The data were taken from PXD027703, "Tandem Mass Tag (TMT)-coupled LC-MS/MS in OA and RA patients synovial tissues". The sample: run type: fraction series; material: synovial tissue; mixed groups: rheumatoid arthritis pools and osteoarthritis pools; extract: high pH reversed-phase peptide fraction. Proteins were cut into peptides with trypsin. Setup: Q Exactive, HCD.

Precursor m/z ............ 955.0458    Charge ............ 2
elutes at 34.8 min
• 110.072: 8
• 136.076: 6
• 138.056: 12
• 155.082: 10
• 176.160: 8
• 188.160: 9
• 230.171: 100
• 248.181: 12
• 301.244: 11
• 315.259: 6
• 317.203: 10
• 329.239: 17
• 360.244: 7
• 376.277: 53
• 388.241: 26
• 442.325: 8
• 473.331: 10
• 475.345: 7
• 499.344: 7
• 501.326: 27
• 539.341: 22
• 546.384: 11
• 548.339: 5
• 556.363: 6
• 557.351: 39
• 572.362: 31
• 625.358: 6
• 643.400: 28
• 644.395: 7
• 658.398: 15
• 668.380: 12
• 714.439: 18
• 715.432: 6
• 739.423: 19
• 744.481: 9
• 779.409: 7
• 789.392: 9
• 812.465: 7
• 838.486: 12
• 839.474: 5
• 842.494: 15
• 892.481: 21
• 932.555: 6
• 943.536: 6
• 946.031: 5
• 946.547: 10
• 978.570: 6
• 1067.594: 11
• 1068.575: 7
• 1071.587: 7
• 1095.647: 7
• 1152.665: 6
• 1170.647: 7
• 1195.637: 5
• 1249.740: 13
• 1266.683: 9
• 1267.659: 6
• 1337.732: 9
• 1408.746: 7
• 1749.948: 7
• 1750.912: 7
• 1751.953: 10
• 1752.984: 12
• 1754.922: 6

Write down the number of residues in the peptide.
It contains 14 residues.

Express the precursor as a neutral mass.
The expression (m/z − 1.00728) × 2 evaluates to 1908.077 Da.

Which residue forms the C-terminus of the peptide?
It is lysine (K).

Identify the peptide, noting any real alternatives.
(tmt)-SALAAAQTQVAEYK(tmt)
Assignment confidence: firm

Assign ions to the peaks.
{"cleaved tag": 230.171, "y1": 376.277, "b4": 572.362, "b5": 643.400, "b3": 501.326, "b2": 388.241, "y2": 539.341, "y4": 739.423, "b6": 714.439, "b7": 842.494, "y3": 668.380, "y5": 838.486, "y7": 1067.594, "p-NH3(2+)": 946.547, "a3": 473.331, "b1": 317.203, "y9": 1266.683, "y10": 1337.732, "b9": 1071.587, "a2": 360.244, "y11": 1408.746, "b10": 1170.647, "immonium Y": 136.076, "b8": 943.536, "b10-H2O": 1152.665, "p-H2O(2+)": 946.031, "y8": 1195.637}

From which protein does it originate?
Golgi integral membrane protein 4 (GOLIM4, O00461), residues 222 to 235.